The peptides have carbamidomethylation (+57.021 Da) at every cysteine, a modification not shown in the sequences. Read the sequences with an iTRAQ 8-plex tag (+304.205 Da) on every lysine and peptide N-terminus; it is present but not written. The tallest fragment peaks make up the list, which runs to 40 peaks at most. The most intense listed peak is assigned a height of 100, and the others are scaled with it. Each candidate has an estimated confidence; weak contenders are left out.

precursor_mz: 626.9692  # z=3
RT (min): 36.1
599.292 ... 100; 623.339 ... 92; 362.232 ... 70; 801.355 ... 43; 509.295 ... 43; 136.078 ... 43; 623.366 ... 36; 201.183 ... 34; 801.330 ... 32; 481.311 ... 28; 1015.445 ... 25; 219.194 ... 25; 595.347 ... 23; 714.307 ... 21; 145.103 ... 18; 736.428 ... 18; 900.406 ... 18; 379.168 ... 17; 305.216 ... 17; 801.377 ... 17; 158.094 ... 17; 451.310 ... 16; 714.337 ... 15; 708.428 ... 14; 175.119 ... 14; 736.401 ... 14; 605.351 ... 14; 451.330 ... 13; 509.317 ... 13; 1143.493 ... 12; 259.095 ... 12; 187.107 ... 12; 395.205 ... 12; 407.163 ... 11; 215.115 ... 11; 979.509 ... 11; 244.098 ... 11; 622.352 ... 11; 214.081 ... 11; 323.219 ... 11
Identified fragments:
175.119 → y1
395.205 → y3
599.292 → y5
714.307 → y6
801.355 → y7
900.406 → y8
1015.445 → y9
1143.493 → y10
362.232 → b1
509.295 → b2
623.339 → b3
736.428 → b4
979.509 → b6
158.094 → y1-NH3
215.115 → y2-NH3
481.311 → a2
595.347 → a3
708.428 → a4
187.107 → int VS
136.078 → Imm-Y
Hits:
* GFNLQDVSDGFYGR (99%)
Modified residues: only the fixed ones
Elemental formula: C77[13C]7H123N22[15N]O26
Calculated monoisotopic mass: 1877.9215 Da
Mass error: -19.0 ppm
Share of listed intensity explained: 64%
Bond coverage: 11 of 13
Order not shown by the fragments: G10-F11, Y12-G13

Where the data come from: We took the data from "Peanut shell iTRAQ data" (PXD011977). Sample from Arachis hypogaea. Sample details: run type: fraction series; material: shell; extract: high-pH reversed-phase peptide fraction; itraq channels: mixed treatment conditions. The proteins had been digested by trypsin. The mass spectrometer used for acquisition was TripleTOF 5600.